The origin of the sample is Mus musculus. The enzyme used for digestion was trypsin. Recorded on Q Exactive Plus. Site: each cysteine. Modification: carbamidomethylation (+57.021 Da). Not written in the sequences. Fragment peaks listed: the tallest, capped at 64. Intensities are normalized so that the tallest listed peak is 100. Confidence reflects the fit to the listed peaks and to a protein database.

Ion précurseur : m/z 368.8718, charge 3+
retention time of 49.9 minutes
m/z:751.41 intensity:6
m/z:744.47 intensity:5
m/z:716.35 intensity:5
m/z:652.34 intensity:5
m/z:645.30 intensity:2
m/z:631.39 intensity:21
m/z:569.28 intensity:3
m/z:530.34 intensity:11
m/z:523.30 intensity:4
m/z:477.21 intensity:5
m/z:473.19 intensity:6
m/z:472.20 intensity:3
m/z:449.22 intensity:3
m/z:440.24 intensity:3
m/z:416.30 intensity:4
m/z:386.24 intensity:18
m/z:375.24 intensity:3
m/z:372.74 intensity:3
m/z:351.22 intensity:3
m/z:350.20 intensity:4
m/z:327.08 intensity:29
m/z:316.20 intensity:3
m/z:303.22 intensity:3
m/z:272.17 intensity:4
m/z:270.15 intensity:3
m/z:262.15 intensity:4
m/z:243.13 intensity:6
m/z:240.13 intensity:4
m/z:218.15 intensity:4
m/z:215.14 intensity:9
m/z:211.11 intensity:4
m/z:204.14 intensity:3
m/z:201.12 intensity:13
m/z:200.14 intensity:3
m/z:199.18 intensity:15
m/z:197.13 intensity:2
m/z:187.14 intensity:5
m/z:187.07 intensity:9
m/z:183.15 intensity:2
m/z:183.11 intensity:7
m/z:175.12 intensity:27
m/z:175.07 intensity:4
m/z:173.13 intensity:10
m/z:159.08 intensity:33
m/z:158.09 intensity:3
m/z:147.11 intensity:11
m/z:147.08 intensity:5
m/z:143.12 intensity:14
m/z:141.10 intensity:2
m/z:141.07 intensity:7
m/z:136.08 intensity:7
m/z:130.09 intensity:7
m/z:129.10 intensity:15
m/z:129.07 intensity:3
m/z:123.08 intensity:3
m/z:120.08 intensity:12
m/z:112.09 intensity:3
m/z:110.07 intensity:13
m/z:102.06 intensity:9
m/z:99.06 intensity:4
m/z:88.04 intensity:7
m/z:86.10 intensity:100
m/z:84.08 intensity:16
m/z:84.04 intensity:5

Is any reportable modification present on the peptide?
Negative.

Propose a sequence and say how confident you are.
1. DASSLTNLKR, 99%

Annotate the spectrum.
- y1, 175.12
- y2, 303.22
- y3, 416.30
- y4, 530.34
- y5, 631.39
- y5^2, 316.20
- y6, 744.47
- y6^2, 372.74
- b2, 187.07
- y1-NH3, 158.09
- y3-NH3^2, 200.14
- a1, 88.04
- a2, 159.08
- internal SS-CO, 147.08
- internal SL-CO, 173.13
- internal SS, 175.07
- internal SL-H2O, 183.11
- internal LT-CO, 187.14
- internal LT-H2O, 197.13
- internal SL, 201.12
- internal LT, 215.14
- imm(K-NH3), 84.08
- imm(L/I), 86.10
- imm(R-NH3), 112.09
Probable second peptide in the scan: LLEVEHPAAK (3+, m/z 369.54): y1 147.11, y2 218.15, y4 386.24, y5 523.30, y6 652.34, y7 751.41